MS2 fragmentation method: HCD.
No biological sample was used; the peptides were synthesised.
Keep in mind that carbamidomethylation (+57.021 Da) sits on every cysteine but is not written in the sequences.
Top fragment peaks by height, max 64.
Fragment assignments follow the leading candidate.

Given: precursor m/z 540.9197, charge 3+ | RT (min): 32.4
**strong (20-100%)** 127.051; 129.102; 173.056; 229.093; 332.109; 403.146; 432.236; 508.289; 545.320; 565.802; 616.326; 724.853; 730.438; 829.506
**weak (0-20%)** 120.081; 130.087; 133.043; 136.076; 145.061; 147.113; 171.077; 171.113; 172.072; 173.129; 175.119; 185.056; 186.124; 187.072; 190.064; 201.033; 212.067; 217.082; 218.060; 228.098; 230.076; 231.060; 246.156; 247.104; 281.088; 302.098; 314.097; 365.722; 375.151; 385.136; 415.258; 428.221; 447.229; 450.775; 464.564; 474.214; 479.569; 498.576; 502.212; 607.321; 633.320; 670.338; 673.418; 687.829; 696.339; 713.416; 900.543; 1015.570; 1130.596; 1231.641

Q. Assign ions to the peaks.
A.
* 175.119 = y1
* 246.156 = y2
* 432.236 = y3
* 545.320 = y4
* 673.418 = y5
* 730.438 = y6
* 365.722 = y6²⁺
* 829.506 = y7
* 415.258 = y7²⁺
* 900.543 = y8
* 450.775 = y8²⁺
* 1015.570 = y9
* 508.289 = y9²⁺
* 1130.596 = y10
* 565.802 = y10²⁺
* 1231.641 = y11
* 616.326 = y11²⁺
* 696.339 = y12²⁺
* 464.564 = y12³⁺
* 724.853 = y13²⁺
* 173.056 = b2
* 230.076 = b3
* 713.416 = y6-NH3
* 607.321 = y11-H2O²⁺
* 687.829 = y12-NH3²⁺
* 212.067 = b3-H2O
* 145.061 = a2
* 171.113 = internal-AV
* 186.124 = internal-GK
* 187.072 = internal-DA
* 190.064 = internal-GC-CO
* 217.082 = internal-TD
* 218.060 = internal-GC
* 231.060 = internal-DD
* 302.098 = internal-DDA
* 314.097 = internal-TDD-H2O
* 332.109 = internal-TDD
* 403.146 = internal-TDDA
* 133.043 = Imm-C(cam)

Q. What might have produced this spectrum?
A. GDGCTDDAVGKIWAR (confidence 99%)